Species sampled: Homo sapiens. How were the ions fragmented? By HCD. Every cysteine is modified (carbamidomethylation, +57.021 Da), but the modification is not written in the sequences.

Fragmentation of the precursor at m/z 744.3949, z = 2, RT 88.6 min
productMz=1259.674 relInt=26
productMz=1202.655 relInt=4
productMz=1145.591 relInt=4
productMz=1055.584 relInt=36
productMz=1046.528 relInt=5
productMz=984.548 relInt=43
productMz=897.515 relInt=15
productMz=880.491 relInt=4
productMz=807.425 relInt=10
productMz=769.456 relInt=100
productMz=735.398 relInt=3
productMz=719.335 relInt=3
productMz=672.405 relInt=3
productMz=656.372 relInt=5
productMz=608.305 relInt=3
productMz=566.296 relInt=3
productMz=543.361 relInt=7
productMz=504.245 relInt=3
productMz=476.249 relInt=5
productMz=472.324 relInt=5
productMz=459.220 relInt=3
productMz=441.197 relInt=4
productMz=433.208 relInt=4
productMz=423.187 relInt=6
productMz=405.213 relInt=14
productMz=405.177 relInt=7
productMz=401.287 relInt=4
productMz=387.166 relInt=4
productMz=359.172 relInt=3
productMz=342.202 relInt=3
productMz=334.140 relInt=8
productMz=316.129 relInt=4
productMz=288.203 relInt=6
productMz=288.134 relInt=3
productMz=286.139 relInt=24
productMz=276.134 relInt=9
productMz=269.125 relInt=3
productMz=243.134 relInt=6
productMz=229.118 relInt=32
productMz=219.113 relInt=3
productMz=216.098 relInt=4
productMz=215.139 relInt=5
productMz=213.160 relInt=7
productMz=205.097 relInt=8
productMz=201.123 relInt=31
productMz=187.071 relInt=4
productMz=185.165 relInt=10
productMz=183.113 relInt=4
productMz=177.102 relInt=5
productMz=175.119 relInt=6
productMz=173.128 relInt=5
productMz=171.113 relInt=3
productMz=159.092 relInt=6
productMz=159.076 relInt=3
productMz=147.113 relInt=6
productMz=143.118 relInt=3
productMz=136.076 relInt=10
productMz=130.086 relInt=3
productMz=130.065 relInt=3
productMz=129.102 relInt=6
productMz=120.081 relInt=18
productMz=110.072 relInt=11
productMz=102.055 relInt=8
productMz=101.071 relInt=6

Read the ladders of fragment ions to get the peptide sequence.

In neutral form, the 2+ precursor at m/z 744.3949 has a mass of 1486.775 Da.

Start at 19.018 (water plus a proton) and follow the y series from the C-terminus:
y2 288.203: +269.185 = a gap that fits L/I + R (order open)
y3 401.287: +113.084 = L/I
y4 472.324: +71.037 = A
y5 543.361: +71.037 = A
y6 672.405: +129.044 = E
y7 769.456: +97.051 = P
y8 897.515: +128.059 = Q
y9 984.548: +87.033 = S
y10 1055.584: +71.036 = A
y11 1202.655: +147.071 = F
y12 1259.674: +57.019 = G
Last y -> MH+ (whole peptide): 228.11 = a gap that fits D + L/I, or E + V, or M + P (order open)

b ladder from the N-terminus, baseline proton = 1.007:
b2 229.118: +228.111 = a gap that fits D + L/I, or E + V, or M + P (order open)
b3 286.139: +57.021 = G
b4 433.208: +147.069 = F
b5 504.245: +71.037 = A
b7 719.335: +215.090 = a gap that fits N + T, or Q + S (order open)

Putting the steps together: <gap 228.111>GFASQPEAAL<gap 269.185>. This is not a full sequence. Each L may be isoleucine.

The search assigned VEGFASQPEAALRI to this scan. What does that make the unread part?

228.111: VE, 228.111 by calculation
269.185: RI, 269.185 by calculation
Calculated mass 1486.778 Da; observed 1486.775 Da.

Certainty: 0.99
Ions assigned:
mz,ion
288.20,y2
401.29,y3
472.32,y4
543.36,y5
672.41,y6
769.46,y7
897.52,y8
984.55,y9
1055.58,y10
1202.66,y11
1259.67,y12
229.12,b2
286.14,b3
433.21,b4
504.25,b5
719.34,b7
880.49,y8-NH3
201.12,a2
405.21,a4
476.25,a5
159.08,int AS
177.10,int GF-CO
187.07,int EG
205.10,int GF
216.10,int SQ
219.11,int FA
276.13,int GFA
316.13,int EGF-H2O
334.14,int EGF
405.18,int EGFA
101.07,immonium Q
102.06,immonium E
120.08,immonium F